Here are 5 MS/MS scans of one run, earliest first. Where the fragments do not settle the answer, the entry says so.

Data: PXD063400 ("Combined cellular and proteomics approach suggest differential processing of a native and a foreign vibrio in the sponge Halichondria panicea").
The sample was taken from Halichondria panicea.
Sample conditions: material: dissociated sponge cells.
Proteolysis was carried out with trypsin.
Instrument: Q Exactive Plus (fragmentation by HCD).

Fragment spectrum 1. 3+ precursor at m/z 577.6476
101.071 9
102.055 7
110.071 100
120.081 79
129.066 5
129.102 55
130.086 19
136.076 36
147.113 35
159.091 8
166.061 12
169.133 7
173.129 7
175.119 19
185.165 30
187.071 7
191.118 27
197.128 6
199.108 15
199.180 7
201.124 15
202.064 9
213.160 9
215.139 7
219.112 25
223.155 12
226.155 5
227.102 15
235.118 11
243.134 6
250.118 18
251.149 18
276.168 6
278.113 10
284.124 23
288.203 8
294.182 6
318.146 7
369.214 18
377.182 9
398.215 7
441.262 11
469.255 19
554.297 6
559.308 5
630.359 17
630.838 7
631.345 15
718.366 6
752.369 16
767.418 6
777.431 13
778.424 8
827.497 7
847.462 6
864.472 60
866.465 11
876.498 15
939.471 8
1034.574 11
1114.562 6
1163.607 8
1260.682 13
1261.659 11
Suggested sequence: AFIHPEGLPGRPYFK selected as M+2
ID confidence: 99%
Theoretical neutral mass: 1727.9148 Da
Matched intensity: 67%
From protein: Aminopeptidase NAALADL1 (A0A6C0SLC2)
Assigned peaks:
y1: 147.113
y2: 294.182
y4: 554.297
y6: 767.418
y7: 864.472
y9: 1034.574
y10: 1163.607
y11: 1260.682
y11++: 630.838
b2: 219.112
b4: 469.255
b7: 752.369
y1-H2O: 129.102
y1-NH3: 130.086
y2-H2O: 276.168
a2: 191.118
a4: 441.262
int EG: 187.071
int PE-CO: 199.108
int IH-CO: 223.155
int PE: 227.102
int HP: 235.118
int IH: 251.149
int PEG: 284.124
int FIH: 398.215
int PGRPYF: 718.366
immonium E: 102.055
immonium H: 110.071
immonium F: 120.081
immonium Y: 136.076
y11++ iso1: 631.345

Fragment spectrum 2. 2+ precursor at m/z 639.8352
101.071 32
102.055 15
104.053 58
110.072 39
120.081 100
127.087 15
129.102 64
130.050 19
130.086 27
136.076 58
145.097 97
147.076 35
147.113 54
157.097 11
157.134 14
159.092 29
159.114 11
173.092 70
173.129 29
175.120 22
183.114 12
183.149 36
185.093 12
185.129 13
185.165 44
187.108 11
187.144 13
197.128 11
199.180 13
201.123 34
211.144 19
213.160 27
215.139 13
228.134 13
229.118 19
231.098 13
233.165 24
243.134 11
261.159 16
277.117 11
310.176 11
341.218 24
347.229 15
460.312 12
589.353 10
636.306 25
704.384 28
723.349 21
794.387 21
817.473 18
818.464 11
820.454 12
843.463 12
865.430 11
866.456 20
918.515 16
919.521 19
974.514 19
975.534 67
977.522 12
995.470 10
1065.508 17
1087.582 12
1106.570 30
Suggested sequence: VLANMIYYYK selected as M+1
ID confidence: 60%
Assigned peaks:
y1: 147.113
y2: 310.176
y4: 636.306
y8: 1065.508
b2: 213.160
y1-H2O: 129.102
y1-NH3: 130.086
a2: 185.165
immonium M: 104.053
immonium Y: 136.076

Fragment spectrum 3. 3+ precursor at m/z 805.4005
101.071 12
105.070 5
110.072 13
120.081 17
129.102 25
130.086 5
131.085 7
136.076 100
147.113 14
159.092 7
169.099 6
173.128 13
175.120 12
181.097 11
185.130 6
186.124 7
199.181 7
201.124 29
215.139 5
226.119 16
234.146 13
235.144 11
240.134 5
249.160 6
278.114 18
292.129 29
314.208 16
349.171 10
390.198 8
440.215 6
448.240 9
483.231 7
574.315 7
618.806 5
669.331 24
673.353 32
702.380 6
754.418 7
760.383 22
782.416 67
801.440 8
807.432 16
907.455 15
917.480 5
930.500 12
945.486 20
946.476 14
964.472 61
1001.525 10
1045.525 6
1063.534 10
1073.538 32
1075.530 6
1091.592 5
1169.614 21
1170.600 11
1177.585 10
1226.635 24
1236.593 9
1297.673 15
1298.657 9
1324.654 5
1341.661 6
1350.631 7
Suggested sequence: NRPDSVIYQYNVGFSPQVDSK selected as M+1
ID confidence: 99%
Theoretical neutral mass: 2412.1710 Da
Matched intensity: 64%
From protein: Putative piwi-1 (A0A2S1PRW5)
Assigned peaks:
y1: 147.113
y2: 234.146
y3: 349.171
y4: 448.240
y6: 673.353
y7: 760.383
y8: 907.455
y9: 964.472
y10: 1063.534
y11: 1177.585
b4: 483.231
b6: 669.331
b7: 782.416
b8: 945.486
b9: 1073.538
b10: 1236.593
b10++: 618.806
b11: 1350.631
y1-H2O: 129.102
y1-NH3: 130.086
y10-H2O: 1045.525
a7: 754.418
a8: 917.480
int PQ: 226.119
int YN: 278.114
int YQ: 292.129
int PQVD: 440.215
immonium Q: 101.071
immonium F: 120.081
immonium Y: 136.076

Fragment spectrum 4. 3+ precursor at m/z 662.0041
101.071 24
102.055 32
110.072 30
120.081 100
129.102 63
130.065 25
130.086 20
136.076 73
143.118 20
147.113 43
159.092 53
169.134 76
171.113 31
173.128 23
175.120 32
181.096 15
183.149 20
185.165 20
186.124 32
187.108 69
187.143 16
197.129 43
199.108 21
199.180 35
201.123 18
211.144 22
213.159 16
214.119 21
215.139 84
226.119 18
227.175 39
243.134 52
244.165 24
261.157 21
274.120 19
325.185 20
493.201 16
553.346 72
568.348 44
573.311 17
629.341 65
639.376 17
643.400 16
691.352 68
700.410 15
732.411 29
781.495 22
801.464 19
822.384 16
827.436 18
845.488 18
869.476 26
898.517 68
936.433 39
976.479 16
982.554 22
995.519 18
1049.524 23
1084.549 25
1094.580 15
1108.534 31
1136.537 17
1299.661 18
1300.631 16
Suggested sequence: IEEAAAVMDAHLGPGLFNK selected as M+1
ID confidence: 90%
Theoretical neutral mass: 1981.9931 Da
Matched intensity: 30%
From protein: Nicotinamide phosphoribosyltransferase (A0A6C0SLC5)
Assigned peaks:
y1: 147.113
y2: 261.157
y7: 732.411
y8: 845.488
y9: 982.554
y12: 1299.661
b2: 243.134
y1-H2O: 129.102
y1-NH3: 130.086
y13-NH3++: 691.352
a2: 215.139
int AAA: 214.119
immonium E: 102.055
immonium H: 110.072
immonium F: 120.081

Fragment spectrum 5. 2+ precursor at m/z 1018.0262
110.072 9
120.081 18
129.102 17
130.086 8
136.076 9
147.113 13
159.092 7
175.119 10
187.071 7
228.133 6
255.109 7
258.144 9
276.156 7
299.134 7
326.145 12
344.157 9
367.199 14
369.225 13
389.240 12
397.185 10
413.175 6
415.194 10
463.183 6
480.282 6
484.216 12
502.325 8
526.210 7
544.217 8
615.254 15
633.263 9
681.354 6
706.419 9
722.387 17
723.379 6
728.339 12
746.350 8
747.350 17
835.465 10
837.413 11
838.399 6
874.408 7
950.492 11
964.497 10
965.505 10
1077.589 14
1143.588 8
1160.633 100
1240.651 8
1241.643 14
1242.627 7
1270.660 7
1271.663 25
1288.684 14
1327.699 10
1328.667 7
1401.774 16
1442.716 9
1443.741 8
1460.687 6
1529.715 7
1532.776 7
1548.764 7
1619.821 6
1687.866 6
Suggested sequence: AGGSAASMLQPLLDNQIGYK selected as M+1
ID confidence: 99%
Theoretical neutral mass: 2033.0252 Da
Matched intensity: 55%
From protein: Proteasome subunit beta (A0A3Q8QF26)
Assigned peaks:
y1: 147.113
y3: 367.199
y4: 480.282
y6: 722.387
y7: 837.413
y8: 950.492
y10: 1160.633
y11: 1288.684
y12: 1401.774
b5: 344.157
b6: 415.194
b8: 633.263
b9: 746.350
b10: 874.408
y1-H2O: 129.102
y1-NH3: 130.086
y11-NH3: 1271.663
b4-H2O: 255.109
b5-H2O: 326.145
b6-H2O: 397.185
b7-H2O: 484.216
b8-H2O: 615.254
b9-H2O: 728.339
int PLLDNQ: 681.354
immonium Y: 136.076
b9 iso1: 747.350